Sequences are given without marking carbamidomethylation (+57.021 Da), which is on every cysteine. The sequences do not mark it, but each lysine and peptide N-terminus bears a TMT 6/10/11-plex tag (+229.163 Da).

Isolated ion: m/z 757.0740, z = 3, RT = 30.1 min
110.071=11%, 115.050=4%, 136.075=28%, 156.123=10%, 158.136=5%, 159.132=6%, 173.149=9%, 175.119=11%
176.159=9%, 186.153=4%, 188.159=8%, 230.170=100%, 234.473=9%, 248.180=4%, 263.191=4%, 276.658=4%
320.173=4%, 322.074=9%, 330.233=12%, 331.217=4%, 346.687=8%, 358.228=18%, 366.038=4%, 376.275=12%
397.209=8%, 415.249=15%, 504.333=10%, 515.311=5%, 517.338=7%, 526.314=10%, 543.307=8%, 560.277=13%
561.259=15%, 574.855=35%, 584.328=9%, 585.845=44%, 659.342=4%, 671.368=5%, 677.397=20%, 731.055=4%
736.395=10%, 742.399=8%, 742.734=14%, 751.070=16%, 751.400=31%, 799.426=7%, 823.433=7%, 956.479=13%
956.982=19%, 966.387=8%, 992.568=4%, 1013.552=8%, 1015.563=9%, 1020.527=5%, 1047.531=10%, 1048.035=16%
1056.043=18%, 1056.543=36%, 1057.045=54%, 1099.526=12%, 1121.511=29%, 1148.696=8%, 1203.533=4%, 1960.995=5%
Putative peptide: QGQQQAGGDGKTEQK + a sodium ion in place of a proton (+21.982 Da) (site open) [90%]
Taxon: Mus musculus
Explained peaks:
230.170,tag ion
330.233,a1
358.228,b1
376.275,y1
415.249,b2
504.333,y2
515.311,a3
543.307,b3
574.855,y6++
671.368,b4
751.070,precursor-H2O+++
751.400,precursor-NH3+++
799.426,b5
1121.511,b9
1148.696,y6

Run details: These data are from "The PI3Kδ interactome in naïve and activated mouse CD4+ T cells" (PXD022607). Sample: Mus musculus. Sample conditions: material: CD4+ T cell blasts; extract: streptavidin affinity purification; mixed: p110δ-AviTag vs control pull-down, unstimulated vs TCR-stimulated. The proteins were cleaved with trypsin. Instrument: Q Exactive Plus, HCD.